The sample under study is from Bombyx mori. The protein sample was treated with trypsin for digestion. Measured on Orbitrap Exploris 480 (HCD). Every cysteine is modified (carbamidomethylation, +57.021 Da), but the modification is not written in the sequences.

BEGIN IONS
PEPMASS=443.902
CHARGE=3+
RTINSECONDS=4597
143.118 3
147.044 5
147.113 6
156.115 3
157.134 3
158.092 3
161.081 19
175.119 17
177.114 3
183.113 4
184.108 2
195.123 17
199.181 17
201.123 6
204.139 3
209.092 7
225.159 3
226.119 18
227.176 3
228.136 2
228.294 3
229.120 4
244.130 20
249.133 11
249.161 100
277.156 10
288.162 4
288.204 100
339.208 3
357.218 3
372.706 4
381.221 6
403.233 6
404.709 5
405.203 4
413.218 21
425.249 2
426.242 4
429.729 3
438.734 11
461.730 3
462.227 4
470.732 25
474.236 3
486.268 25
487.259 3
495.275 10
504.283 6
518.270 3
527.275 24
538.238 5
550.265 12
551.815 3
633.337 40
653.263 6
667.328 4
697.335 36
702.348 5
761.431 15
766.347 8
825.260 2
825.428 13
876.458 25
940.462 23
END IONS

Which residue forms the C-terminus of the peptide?
The residue is arginine (R).

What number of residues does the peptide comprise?
Peptide length = 10 residues.

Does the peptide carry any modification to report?
Yes, it bears oxidation on M7.

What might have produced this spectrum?
YIIDKFM[+15.9949]DLR
How sure: near certain, 99%
Close rivals: none in contention

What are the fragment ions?
ion	m/z
y1	175.12
y2	288.20
y3	403.23
y4	550.27
y5	697.34
y6	825.43
y6 2+	413.22
y7	940.46
y7 2+	470.73
y8 2+	527.28
b2	277.16
y1-NH3	158.09
y4-CH4SO	486.27
y5-CH4SO	633.34
y6-CH4SO	761.43
y6-CH4SO 2+	381.22
y6-NH3 2+	404.71
y7-CH4SO	876.46
y7-CH4SO 2+	438.73
y7-H2O 2+	461.73
y8-CH4SO 2+	495.28
y8-H2O 2+	518.27
b4-H2O	487.26
a2	249.16
int. II-CO	199.18
int. ID-CO	201.12
int. II	227.18
int. ID	229.12
int. DK	244.13
int. IDKF	504.28
int. DKFM[+15.9949]	538.24

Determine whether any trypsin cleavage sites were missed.
Yes, 1: after K5.

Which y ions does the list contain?
y1, y2, y3, y4, y5, y6, y7 and y8.